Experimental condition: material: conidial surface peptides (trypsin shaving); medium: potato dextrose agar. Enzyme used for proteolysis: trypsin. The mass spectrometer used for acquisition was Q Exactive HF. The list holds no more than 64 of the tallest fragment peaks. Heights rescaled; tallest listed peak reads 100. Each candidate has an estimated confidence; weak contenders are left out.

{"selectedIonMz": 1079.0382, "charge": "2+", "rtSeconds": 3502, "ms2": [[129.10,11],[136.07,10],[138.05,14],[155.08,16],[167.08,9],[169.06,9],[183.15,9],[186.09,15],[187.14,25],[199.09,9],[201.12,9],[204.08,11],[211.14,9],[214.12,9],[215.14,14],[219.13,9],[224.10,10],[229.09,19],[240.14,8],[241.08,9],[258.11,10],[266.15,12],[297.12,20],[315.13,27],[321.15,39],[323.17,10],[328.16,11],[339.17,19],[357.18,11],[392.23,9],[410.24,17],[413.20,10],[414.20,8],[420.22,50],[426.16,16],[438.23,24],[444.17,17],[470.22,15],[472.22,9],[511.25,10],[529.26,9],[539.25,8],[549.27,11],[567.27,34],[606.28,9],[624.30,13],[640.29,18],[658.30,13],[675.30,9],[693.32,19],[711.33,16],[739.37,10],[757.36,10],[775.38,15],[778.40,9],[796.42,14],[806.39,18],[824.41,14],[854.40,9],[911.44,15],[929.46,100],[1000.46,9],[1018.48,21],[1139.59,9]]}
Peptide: TIEGQEVNFPLPGPSVEGSLS (prob. 90%)
Modified residues: none | Monoisotopic mass: 2156.0637 Da | Error: -0.9 ppm | Backbone bonds with an ion: 8 of 20 | Peptide ends: one end was not made by the enzyme
Annotated peaks: 187.14 a2, 201.12 y2-H2O, 215.14 b2, 219.13 y2, 297.12 int. EGQ-H2O, 315.13 int. EGQ, 339.17 int. PGPS, 357.18 int. QEV, 413.20 int. PSVE, 414.20 int. GQEV, 438.23 int. PGPSV, 444.17 int. EGQE, 470.22 int. PSVEG, 511.25 b5-H2O, 529.26 b5, 567.27 int. PGPSVE, 640.29 b6-H2O, 658.30 b6, 739.37 b7-H2O, 757.36 b7, 775.38 y8, 854.40 b8-NH3, 911.44 y10-H2O, 929.46 y10, 1000.46 b9-H2O, 1018.48 b9, 1139.59 y12